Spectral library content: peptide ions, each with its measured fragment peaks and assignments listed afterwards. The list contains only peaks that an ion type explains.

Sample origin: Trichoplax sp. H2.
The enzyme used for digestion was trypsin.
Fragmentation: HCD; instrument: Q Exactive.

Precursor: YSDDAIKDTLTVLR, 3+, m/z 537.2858
136.076 100 Imm-Y
175.119 30 y1
223.107 16 a2
288.203 3 y2
302.095 7 internal-DDA
387.269 4 y3
389.129 5 internal-SDDA
473.289 5 y8 2+
488.320 15 y4
622.862 10 y11 2+
680.375 5 y12 2+
702.447 6 y6
723.891 11 y13 2+
817.477 21 y7
945.564 11 y8
1058.649 3 y9
Confidence: confident, 99%

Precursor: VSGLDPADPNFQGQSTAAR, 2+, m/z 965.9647
159.112 5 a2
169.097 8 b2-H2O
171.112 2 internal-GL
175.118 5 y1
185.093 2 internal-DP-CO
187.107 12 b2
212.103 2 internal-PN
213.086 1 internal-DP
226.119 14 b3-H2O
244.129 14 b3
258.144 7 internal-SGL
284.124 33 internal-DPA
286.140 10 internal-GLD
317.194 7 y3
329.218 13 a4
357.213 7 b4
373.171 22 internal-SGLD
399.151 16 internal-DPAD
418.242 3 y4
444.247 6 a5
454.229 6 b5-H2O
472.240 27 b5
487.230 2 internal-PNFQ
505.273 12 y5
588.795 14 y11 2+
640.331 8 b7
646.304 3 y12 2+
690.352 20 y7
721.834 3 y14-NH3 2+
730.348 29 y14 2+
730.850 30 y14 2+ isotope
737.347 2 b8-H2O
755.354 14 b8
787.856 2 y15 2+
818.415 12 y8
1079.529 3 y10
1159.553 3 y11-NH3
1176.573 100 y11
1291.603 12 y12
1362.644 3 y13
1459.691 34 y14
1574.728 8 y15
Confidence: confident, 99%

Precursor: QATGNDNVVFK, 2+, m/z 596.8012
84.045 24 Imm-Q-NH3
84.081 40 Imm-K-NH3
87.055 6 Imm-N
88.040 7 Imm-D
101.071 13 a1
120.081 37 Imm-F
129.102 69 y1-H2O
130.086 50 y1-NH3
147.112 93 y1
159.076 8 internal-TG
172.107 56 a2
182.092 39 b2-H2O
183.076 14 b2-NH3
200.102 26 b2
273.117 7 internal-TGN
276.168 11 y2-H2O
283.140 7 b3-H2O
284.123 12 b3-NH3
294.180 100 y2
393.250 46 y3
492.318 10 y4
587.795 39 parent-H2O 2+
721.381 28 y6
782.337 12 b8-H2O
835.430 11 y7
881.407 9 b9-H2O
892.443 25 y8
993.494 21 y9
Confidence: confident, 99%

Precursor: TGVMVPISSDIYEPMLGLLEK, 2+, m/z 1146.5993
159.076 4 b2
183.148 26 internal-PI-CO
201.121 10 internal-IS
203.120 15 internal-VM-CO
211.143 10 internal-PI
230.148 4 a3
231.115 10 internal-VM
240.134 10 b3-H2O
258.143 100 b3
276.153 4 y2
284.195 4 internal-LGL
288.135 9 internal-GVM
298.175 3 internal-PIS
361.188 14 a4
371.172 19 b4-H2O
387.204 3 internal-GVMV
389.184 76 b4
389.234 6 y3
403.177 2 internal-ISSD
460.257 33 a5
470.241 10 b5-H2O
488.251 25 b5
500.232 15 internal-PISSD
559.338 10 y5
613.315 10 internal-PISSDI
672.422 5 y6
900.517 42 y8
1029.561 5 y9
1030.557 5 y9 isotope
1192.622 13 y10
1420.742 4 y12
1507.763 5 y13
1594.797 12 y14
1804.933 61 y16
Confidence: confident, 99%